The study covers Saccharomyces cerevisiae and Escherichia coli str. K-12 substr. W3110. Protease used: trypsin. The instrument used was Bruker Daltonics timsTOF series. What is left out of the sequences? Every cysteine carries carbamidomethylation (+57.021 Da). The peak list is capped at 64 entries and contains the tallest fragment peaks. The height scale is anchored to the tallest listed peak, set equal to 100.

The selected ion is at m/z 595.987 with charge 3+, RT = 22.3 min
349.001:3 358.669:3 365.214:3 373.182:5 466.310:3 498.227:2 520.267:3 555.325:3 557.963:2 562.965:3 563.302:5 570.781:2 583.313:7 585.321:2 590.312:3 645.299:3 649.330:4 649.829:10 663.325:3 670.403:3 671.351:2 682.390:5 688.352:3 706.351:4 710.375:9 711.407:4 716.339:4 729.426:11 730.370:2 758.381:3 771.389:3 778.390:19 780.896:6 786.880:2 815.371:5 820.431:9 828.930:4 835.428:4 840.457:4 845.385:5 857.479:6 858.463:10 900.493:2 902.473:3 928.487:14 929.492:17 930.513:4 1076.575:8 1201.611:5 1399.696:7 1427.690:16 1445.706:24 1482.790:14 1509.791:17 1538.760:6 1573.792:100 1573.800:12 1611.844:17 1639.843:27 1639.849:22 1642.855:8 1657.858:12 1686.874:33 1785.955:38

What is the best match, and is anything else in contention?
VLPRDEFAESRPLEK [confident]

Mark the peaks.
365.214 y6++
373.182 int. ESR
466.310 b4+
498.227 int. PRDE
520.267 b9-H2O++
562.965 y14+++
563.302 y14+++ isotope
590.312 p-NH3+++
645.299 int. PRDEF
682.390 a6+
710.375 b6+
711.407 y6-H2O+
716.339 int. PRDEFA
729.426 y6+
730.370 y12-NH3++
778.390 y13-H2O++
820.431 b14++
835.428 y14-NH3++
840.457 y7-H2O+
858.463 y7+
900.493 a8+
928.487 b8+
929.492 y8+
1076.575 y9+
1573.800 y13+
1611.844 a14+
1639.843 b14+
1686.874 y14+
1785.955 p+